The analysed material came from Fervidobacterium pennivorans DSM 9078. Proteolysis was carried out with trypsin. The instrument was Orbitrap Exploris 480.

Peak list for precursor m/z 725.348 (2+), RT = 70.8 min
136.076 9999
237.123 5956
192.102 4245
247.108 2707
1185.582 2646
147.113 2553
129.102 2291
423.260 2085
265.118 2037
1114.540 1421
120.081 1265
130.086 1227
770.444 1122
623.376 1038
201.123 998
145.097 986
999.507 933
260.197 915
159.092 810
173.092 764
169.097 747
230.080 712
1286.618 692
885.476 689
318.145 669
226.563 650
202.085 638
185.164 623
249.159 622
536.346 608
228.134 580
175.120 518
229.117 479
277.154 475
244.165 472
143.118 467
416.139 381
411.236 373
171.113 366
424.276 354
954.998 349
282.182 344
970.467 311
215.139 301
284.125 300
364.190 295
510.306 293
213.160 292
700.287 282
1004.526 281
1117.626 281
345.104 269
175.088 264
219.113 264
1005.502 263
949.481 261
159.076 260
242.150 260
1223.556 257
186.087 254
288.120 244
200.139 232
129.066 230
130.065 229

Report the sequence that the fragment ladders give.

Precursor at m/z 725.348 and 2+, hence neutral mass 1448.681 Da.

The y series goes from the C-terminus, and its starting value is water plus a proton (19.018):
y1 147.113: +128.095 = K
y2 260.197: +113.084 = L/I
y3 423.260: +163.063 = Y
y4 536.346: +113.086 = L/I
y5 623.376: +87.030 = S
y6 770.444: +147.068 = F
y7 885.476: +115.032 = D
y8 999.507: +114.031 = N
y9 1114.540: +115.033 = D
y10 1185.582: +71.042 = A
y11 1286.618: +101.036 = T
From the last y ion to the intact peptide (MH+): 163.07 = Y

Calculated mass 1448.682 Da; matched peptide YTADNDFSIYIK. These steps cannot tell L from I.

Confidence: almost certain
Matched peaks:
| m/z | ion |
|---|---|
| 147.113 | y1 |
| 260.197 | y2 |
| 423.260 | y3 |
| 536.346 | y4 |
| 623.376 | y5 |
| 770.444 | y6 |
| 885.476 | y7 |
| 999.507 | y8 |
| 1114.540 | y9 |
| 1185.582 | y10 |
| 1286.618 | y11 |
| 265.118 | b2 |
| 129.102 | y1-H2O |
| 130.086 | y1-NH3 |
| 247.108 | b2-H2O |
| 318.145 | b3-H2O |
| 237.123 | a2 |
| 145.097 | internal TA-CO |
| 173.092 | internal TA |
| 201.123 | internal SI |
| 249.159 | internal IY-CO |
| 277.154 | internal IY |
| 288.120 | internal TAD |
| 345.104 | internal DND |
| 364.190 | internal SIY |
| 416.139 | internal ADND |
| 120.081 | Imm-F |
| 136.076 | Imm-Y |